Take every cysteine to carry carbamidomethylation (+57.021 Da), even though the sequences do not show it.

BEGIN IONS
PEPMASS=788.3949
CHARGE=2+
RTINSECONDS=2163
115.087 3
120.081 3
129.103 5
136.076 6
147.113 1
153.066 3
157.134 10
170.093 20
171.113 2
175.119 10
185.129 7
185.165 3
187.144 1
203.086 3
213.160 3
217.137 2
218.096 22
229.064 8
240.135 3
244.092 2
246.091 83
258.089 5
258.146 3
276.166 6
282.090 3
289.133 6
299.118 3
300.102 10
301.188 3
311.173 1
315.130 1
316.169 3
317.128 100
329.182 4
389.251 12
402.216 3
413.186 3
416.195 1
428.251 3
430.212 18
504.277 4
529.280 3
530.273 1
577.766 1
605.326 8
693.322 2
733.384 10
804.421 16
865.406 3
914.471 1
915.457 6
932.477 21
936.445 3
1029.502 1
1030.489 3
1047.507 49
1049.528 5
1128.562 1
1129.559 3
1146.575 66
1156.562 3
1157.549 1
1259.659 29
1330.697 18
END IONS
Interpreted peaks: 175.119 [y1]; 276.166 [y2]; 389.251 [y3]; 504.277 [y4]; 605.326 [y5]; 733.384 [y6]; 804.421 [y7]; 932.477 [y8]; 1047.507 [y9]; 1146.575 [y10]; 1259.659 [y11]; 1330.697 [y12]; 246.091 [b2]; 317.128 [b3]; 430.212 [b4]; 529.280 [b5]; 914.471 [y8-H2O]; 915.457 [y8-NH3]; 1029.502 [y9-H2O]; 1030.489 [y9-NH3]; 1128.562 [y10-H2O]; 1129.559 [y10-NH3]; 229.064 [b2-NH3]; 299.118 [b3-H2O]; 300.102 [b3-NH3]; 413.186 [b4-NH3]; 218.096 [a2]; 289.133 [a3]; 402.216 [a4]; 157.134 [internal AI-CO]; 185.129 [internal AI]; 185.165 [internal IV-CO]; 203.086 [internal MA]; 213.160 [internal IV]; 244.092 [internal DQ]; 315.130 [internal DQA]; 316.169 [internal MAI]
Leading candidate: NMAIVDQAQTDLTR
Match confidence: 99%
Next best: none in contention
Backbone bonds with an ion: 12 of 13
Protein match: Efflux transporter, RND family, MFP subunit (MXAN_4175, Q1D4S3)
Protein's organism: Myxococcus xanthus

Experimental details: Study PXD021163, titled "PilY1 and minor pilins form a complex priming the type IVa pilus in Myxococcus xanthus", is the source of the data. The analysed material came from Myxococcus xanthus DK 1622. The sample: strain: DK1622 derivative. Proteolysis was carried out with trypsin. Measured on Q Exactive.